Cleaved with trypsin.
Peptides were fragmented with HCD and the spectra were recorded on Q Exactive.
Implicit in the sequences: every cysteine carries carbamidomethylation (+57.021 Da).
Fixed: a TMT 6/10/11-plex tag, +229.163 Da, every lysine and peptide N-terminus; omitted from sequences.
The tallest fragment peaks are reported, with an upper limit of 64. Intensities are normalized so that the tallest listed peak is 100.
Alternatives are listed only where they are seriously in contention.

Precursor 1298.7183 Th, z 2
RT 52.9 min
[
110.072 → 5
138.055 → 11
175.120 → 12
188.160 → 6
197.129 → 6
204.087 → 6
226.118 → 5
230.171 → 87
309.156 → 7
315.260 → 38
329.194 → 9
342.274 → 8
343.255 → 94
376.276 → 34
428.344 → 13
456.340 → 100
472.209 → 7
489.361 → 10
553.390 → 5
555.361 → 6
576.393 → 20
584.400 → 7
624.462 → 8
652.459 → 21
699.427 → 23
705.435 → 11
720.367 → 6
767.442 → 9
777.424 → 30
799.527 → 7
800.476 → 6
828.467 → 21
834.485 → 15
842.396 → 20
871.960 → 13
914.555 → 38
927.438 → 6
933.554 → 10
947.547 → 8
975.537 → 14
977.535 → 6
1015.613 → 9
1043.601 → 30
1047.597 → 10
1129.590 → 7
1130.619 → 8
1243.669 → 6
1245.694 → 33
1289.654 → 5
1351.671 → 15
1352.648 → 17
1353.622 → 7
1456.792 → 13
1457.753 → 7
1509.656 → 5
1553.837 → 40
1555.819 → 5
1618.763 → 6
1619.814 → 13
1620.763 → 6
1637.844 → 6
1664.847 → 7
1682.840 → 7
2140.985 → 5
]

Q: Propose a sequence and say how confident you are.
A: ILPVFDEPPNPTNVEESLK
How sure: 99%

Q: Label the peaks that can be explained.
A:
| m/z | ion |
|---|---|
| 456.340 | b2 |
| 343.255 | b1 |
| 230.171 | whole tag |
| 1553.837 | y12 |
| 914.555 | b6 |
| 315.260 | a1 |
| 376.276 | y1 |
| 1245.694 | y9 |
| 1043.601 | b7 |
| 777.424 | y12(2+) |
| 652.459 | b4 |
| 576.393 | y3 |
| 834.485 | y5 |
| 428.344 | a2 |
| 1456.792 | y11 |
| 705.435 | y4 |
| 933.554 | y6 |
| 1047.597 | y7 |
| 489.361 | y2 |
| 624.462 | a4 |
| 1130.619 | y8-H2O |
| 309.156 | internal PPN |
| 799.527 | b5 |
| 197.129 | internal PV |
| 553.390 | b3 |